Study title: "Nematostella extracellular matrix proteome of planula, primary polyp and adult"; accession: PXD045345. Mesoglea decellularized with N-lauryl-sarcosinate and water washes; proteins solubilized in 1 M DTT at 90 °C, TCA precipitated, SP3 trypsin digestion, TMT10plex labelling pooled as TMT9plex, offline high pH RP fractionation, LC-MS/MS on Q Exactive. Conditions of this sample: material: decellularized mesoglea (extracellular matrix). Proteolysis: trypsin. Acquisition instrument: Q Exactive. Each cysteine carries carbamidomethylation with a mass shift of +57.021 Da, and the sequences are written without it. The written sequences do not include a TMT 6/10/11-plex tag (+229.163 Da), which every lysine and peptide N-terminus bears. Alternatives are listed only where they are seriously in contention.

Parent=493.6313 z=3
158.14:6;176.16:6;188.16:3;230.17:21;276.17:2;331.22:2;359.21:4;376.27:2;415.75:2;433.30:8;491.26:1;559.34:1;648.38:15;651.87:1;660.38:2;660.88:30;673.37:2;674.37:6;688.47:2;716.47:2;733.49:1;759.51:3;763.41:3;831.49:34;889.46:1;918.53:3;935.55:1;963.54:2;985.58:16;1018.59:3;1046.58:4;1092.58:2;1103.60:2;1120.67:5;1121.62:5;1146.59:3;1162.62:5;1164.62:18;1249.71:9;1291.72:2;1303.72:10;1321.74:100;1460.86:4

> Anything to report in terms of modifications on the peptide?
No, there is none to report.

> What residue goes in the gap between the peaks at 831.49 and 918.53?
The difference is 87.04, which corresponds to serine (S), residue mass 87.03.

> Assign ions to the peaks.
y(1) 376.27
y(2) 433.30
y(4) 648.38
y(5) 763.41
y(6) 1120.67
b(1) 359.21
b(2) 716.47
b(3) 831.49
b(4) 918.53
b(5) 1046.58
b(6) 1103.60
a(1) 331.22
a(2) 688.47
a(5) 1018.59
intact tag 230.17

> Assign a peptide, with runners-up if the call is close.
EKDSQGK - 99%

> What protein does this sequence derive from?
26S proteasome non-ATPase regulatory subunit 7 (NEMVEDRAFT_v1g161920, A7RRK5), residues 316 to 322.

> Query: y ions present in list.
y1, y2, y4, y5 and y6.